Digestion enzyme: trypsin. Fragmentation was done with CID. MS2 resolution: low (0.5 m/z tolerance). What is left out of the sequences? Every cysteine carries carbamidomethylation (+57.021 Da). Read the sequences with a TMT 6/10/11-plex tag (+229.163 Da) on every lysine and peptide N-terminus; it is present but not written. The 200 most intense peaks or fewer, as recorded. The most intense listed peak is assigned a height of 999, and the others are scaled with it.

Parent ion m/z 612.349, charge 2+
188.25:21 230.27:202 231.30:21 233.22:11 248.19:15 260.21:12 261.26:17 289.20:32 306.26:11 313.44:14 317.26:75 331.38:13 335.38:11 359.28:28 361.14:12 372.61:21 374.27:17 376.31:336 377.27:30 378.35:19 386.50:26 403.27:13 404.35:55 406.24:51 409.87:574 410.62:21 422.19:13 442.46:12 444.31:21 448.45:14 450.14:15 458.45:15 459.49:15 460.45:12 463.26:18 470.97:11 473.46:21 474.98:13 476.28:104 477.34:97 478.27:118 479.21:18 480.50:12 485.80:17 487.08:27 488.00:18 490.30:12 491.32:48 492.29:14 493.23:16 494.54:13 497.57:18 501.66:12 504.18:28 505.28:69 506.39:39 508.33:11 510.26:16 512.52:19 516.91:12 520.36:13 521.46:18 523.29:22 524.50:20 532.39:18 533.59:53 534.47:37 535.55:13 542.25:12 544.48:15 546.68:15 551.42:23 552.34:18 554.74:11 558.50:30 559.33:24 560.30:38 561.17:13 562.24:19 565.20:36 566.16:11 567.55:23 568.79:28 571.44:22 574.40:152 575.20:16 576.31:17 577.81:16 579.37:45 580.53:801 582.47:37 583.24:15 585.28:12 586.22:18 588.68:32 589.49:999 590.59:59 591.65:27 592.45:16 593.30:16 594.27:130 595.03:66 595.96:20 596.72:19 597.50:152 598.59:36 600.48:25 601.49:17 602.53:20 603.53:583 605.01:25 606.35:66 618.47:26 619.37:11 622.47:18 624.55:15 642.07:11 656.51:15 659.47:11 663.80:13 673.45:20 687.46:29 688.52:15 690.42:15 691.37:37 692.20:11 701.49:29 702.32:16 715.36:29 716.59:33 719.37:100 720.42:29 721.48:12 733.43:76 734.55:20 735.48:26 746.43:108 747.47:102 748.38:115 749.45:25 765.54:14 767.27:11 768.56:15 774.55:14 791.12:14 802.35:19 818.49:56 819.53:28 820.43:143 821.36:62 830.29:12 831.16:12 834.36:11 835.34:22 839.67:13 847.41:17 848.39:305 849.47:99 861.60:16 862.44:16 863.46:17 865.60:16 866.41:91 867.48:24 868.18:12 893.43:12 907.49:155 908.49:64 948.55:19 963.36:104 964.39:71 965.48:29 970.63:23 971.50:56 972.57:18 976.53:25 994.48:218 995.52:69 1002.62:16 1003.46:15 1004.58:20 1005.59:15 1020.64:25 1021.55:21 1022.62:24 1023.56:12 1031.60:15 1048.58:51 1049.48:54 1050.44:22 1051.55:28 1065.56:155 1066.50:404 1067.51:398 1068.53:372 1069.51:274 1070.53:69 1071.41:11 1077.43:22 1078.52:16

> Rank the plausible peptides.
SSSDLEK, confident, 98%

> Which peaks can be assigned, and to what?
y(1) (376.31), y(2) (505.28), y(3) (618.47), y(4) (733.43), y(5) (820.43), y(6) (907.49), b(1) (317.26), b(3) (491.32), b(4) (606.35), b(5) (719.37), b(6) (848.39), y(1)-17 (359.28), a(1) (289.20), precursor-18^2 (603.53), y(1) 13C (377.27), b(3) 13C (492.29), y(3) 13C (619.37), b(5) 13C (720.42), y(4) 13C (734.55), y(5) 13C (821.36), b(6) 13C (849.47), y(6) 13C (908.49)

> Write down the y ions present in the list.
y1, y2, y3, y4, y5 and y6.

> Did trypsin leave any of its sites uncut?
No missed cleavages.

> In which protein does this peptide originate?
Inactive tyrosine-protein kinase PRAG1 (PRAG1, Q86YV5), residues 729 to 735.